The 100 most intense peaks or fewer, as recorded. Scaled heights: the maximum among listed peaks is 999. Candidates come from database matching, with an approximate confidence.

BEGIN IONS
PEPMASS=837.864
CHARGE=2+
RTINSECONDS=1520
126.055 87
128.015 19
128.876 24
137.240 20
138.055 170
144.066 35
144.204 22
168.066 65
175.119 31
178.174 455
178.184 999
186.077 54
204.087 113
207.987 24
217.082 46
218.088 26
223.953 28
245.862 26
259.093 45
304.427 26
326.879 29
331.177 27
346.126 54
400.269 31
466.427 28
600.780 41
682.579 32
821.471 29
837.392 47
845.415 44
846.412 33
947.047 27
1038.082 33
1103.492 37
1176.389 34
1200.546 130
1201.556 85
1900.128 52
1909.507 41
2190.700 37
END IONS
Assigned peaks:
y3 +RPK: 400.269
y8: 845.415
y10 +EE: 1103.492
y11 +P: 1200.546
y11^2+: 600.780
b2 +TD: 217.082
b3 +E: 346.126
y8 13C: 846.412
y11 13C: 1201.556
Match: TDEEPEESEGGDRPK
Confidence in the match: 90%
Other contenders: none found
Modified residues: none
Elemental formula: C66H103N19O32
Calculated monoisotopic mass: 1673.7017 Da
Intensity explained: 16%
Bonds covered: 6 of 14
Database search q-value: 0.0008
Protein's organism: Mus musculus
Measured neutral mass: 1673.713 Da
Residues the ladder does not order: T1-D2, S8-D12, R13-K15

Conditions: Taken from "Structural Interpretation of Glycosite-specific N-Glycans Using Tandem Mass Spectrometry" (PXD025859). The study develops StrucGP, an algorithm for interpreting site-specific N-glycan structures on intact glycopeptides from tandem mass spectra. Intact glycopeptides from mouse brain, Drosophila cells and a mixture of four standard glycoproteins were analysed, using different combinations of desalting and enrichment columns and exoglycosidase digestions (sialidase, fucosidase, hexosaminidase, galactosidase) to validate the structure assignments. Recorded for this sample: organism: Mus musculus; material: brain; treatment: fucosidase. Digestion protease: trypsin. Instrument: Orbitrap Fusion Lumos (fragmentation by HCD).